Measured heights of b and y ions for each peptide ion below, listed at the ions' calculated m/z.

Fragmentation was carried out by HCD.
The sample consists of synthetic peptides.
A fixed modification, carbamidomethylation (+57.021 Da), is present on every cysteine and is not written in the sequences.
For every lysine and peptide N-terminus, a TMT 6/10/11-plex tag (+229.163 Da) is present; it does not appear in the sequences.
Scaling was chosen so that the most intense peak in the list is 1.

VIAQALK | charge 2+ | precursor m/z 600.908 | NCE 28
329.239/1.00 b1+
376.276/0.42 y1+
442.323/0.49 b2+
489.360/0.26 y2+
513.360/0.36 b3+
560.397/0.33 y3+
641.418/0.27 b4+
688.456/0.31 y4+
712.456/0.25 b5+
759.493/0.49 y5+
825.540/0.19 b6+
872.577/0.60 y6+

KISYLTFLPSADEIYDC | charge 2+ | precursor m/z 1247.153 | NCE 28
179.048/0.14 y1+
294.075/0.16 y2+
457.139/0.29 y3+
570.223/0.08 y4+
587.428/0.08 b1+
699.265/0.04 y5+
700.512/0.10 b2+
712.950/0.65 b8++
761.476/0.03 b9++
787.544/0.04 b3+
804.992/0.08 b10++
814.292/0.03 y6+
840.510/0.07 b11++
885.329/0.03 y7+
898.024/0.32 b12++
950.608/0.09 b4+
962.545/0.87 b13++
972.362/0.01 y8+
1019.087/0.88 b14++
1063.692/0.18 b5+
1069.414/1.00 y9+
1100.619/0.37 b15++
1158.132/0.55 b16++
1164.739/0.16 b6+
1182.498/0.19 y10+
1311.808/0.29 b7+
1329.567/0.02 y11+
1424.892/0.77 b8+
1430.614/0.02 y12+
1608.977/0.01 b10+
1680.014/0.01 b11+
1795.041/0.01 b12+

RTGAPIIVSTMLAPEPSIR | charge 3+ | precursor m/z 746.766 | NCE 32
175.119/0.09 y1+
349.695/0.16 y6++
356.719/0.05 b5++
385.214/0.02 y7++
413.261/0.18 b6++
469.803/0.56 b7++
472.288/0.34 y4+
519.337/0.57 b8++
562.853/0.33 b9++
613.377/0.45 b10++
615.378/0.03 b4+
678.897/0.50 b11++
698.383/1.00 y6+
735.439/0.66 b12++
769.420/0.56 y7+
770.958/0.42 b13++
825.514/0.11 b6+
882.504/0.41 y8+
884.005/0.05 b15++
938.598/0.13 b7+
1013.545/0.15 y9+
1037.667/0.04 b8+
1114.593/0.08 y10+
1124.699/0.04 b9+
1201.625/0.19 y11+
1300.693/0.07 y12+
1356.787/0.02 b11+

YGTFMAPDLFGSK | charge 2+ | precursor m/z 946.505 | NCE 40
376.276/0.49 y1+
393.234/0.43 b1+
450.255/0.38 b2+
463.308/0.27 y2+
520.329/0.58 y3+
551.303/0.80 b3+
667.398/0.33 y4+
698.371/1.00 b4+
780.482/0.42 y5+
829.412/0.75 b5+
895.509/0.07 y6+
900.449/0.36 b6+
992.561/0.45 y7+
1063.599/0.13 y8+
1112.528/0.25 b8+
1194.639/0.05 y9+
1225.612/0.04 b9+
1341.707/0.02 y10+
1372.681/0.01 b10+
1499.777/0.01 y12+

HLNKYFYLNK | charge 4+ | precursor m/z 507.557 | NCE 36
184.118/0.02 b1++
240.660/0.02 b2++
297.682/0.35 b3++
302.205/0.01 y3++
317.876/0.97 b4+++
367.229/0.23 b1+
372.231/0.51 b5+++
376.276/0.33 y1+
421.253/0.11 b6+++
476.311/0.53 b4++
480.313/0.07 b2+
490.319/1.00 y2+
557.842/0.63 b5++
594.356/0.03 b3+
603.403/0.47 y3+
631.377/0.72 b6++
712.908/0.29 b7++
717.431/0.01 y7++
766.466/0.24 y4+
769.450/0.02 b8++
913.534/0.05 y5+

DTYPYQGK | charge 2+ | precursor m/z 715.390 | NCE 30
345.197/0.52 b1+
376.276/0.13 y1+
411.240/0.06 y5++
433.297/0.34 y2+
446.245/0.41 b2+
492.771/0.03 y6++
561.356/0.16 y3+
609.308/0.87 b3+
724.419/0.11 y4+
821.472/1.00 y5+
869.424/0.08 b5+
984.535/0.14 y6+
997.483/0.09 b6+
1054.504/0.03 b7+
1085.583/0.19 y7+

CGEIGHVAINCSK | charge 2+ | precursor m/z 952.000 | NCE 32
376.276/0.19 y1+
390.201/0.13 b1+
447.222/0.06 b2+
463.308/0.12 y2+
576.265/0.50 b3+
623.338/0.13 y3+
689.349/0.32 b4+
737.381/0.57 y4+
746.370/0.30 b5+
850.465/0.28 y5+
883.429/0.56 b6+
921.503/1.00 y6+
982.498/0.60 b7+
1020.571/0.42 y7+
1053.535/0.32 b8+
1157.630/0.27 y8+
1166.619/0.33 b9+
1214.651/0.48 y9+
1280.662/0.13 b10+
1327.735/0.27 y10+
1513.799/0.18 y12+

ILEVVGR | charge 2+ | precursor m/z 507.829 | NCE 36
175.119/0.48 y1+
232.140/0.09 y2+
331.209/0.08 y3+
343.254/0.39 b1+
430.277/0.35 y4+
456.338/0.21 b2+
559.320/0.18 y5+
585.381/1.00 b3+
672.404/0.59 y6+
684.449/0.87 b4+
783.518/0.28 b5+
840.539/0.21 b6+

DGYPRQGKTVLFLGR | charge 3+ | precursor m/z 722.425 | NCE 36
175.119/1.00 y1+
232.140/0.16 y2+
345.197/0.53 b1+
402.219/0.16 b2+
409.722/0.18 b5++
473.751/0.03 b6++
492.293/0.12 y4+
502.262/0.03 b7++
565.282/0.36 b3+
581.879/0.04 y8++
605.377/0.10 y5+
610.390/0.08 y9++
674.419/0.14 y10++
680.891/0.06 b8++
704.445/0.08 y6+
731.414/0.08 b9++
780.949/0.14 b10++
800.996/0.12 y12++
805.493/0.05 y7+
818.436/0.03 b5+
837.491/0.21 b11++
882.528/0.05 y13++
911.025/0.85 b12++
967.567/0.04 b13++
996.078/0.47 b14++
1219.772/0.03 y9+

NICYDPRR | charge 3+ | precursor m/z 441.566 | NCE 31
175.119/0.08 y1+
214.640/1.00 y3++
344.213/0.05 b1+
428.273/0.02 y3+
457.297/0.05 b2+
617.328/0.04 b3+
780.391/0.01 b4+
895.418/0.33 b5+